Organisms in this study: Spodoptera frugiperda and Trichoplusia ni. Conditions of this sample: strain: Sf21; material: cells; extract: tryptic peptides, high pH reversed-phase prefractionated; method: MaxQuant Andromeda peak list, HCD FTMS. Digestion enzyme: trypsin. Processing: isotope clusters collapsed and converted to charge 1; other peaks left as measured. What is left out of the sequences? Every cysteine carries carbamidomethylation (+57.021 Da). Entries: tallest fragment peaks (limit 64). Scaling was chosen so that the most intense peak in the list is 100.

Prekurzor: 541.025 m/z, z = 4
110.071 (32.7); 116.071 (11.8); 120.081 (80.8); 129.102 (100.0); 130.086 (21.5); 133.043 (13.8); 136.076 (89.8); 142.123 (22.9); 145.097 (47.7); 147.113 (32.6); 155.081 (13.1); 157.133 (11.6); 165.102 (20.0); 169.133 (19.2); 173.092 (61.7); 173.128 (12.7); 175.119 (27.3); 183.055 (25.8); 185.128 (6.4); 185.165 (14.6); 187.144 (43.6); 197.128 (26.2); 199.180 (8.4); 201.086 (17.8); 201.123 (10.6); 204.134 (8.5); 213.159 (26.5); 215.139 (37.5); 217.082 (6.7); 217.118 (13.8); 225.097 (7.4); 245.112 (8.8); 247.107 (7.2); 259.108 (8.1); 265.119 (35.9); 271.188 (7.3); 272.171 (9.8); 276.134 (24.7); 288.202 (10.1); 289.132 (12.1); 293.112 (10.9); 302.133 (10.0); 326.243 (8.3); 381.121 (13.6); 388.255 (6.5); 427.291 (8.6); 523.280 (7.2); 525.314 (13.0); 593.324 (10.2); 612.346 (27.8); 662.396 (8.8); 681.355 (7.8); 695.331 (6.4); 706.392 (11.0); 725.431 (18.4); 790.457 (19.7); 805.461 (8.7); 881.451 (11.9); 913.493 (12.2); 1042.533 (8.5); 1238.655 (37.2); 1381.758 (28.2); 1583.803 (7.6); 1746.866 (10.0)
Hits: {"ITAEYGCKPVEGMLSHQLK": "99%"}
Mods: only the fixed ones
Formula: C94H153N25O29S2
Backbone bonds with an ion: 11 of 18
Protein match: Proliferation-associated protein 2G4 (LOC118268095, A0A2H1WJA6)
Residues: 169-187
Neutral mass: 2160.071 Da
Residues the ladder does not order: I1-T2, A3-E4, G6-K8, P9-V10, G12-M13, Q17-L18
Assigned peaks:
110.071	immonium H
129.102	y1-H2O
130.086	y1-NH3
133.043	immonium C(cam)
136.076	immonium Y
147.113	y1
187.144	a2
197.128	b2-H2O
215.139	b2
302.133	TAE internal
381.121	YGC internal
388.255	y3
525.314	y4
612.346	y5
725.431	y6
913.493	y8
1042.533	y9
1238.655	y11
1583.803	y14
1746.866	y15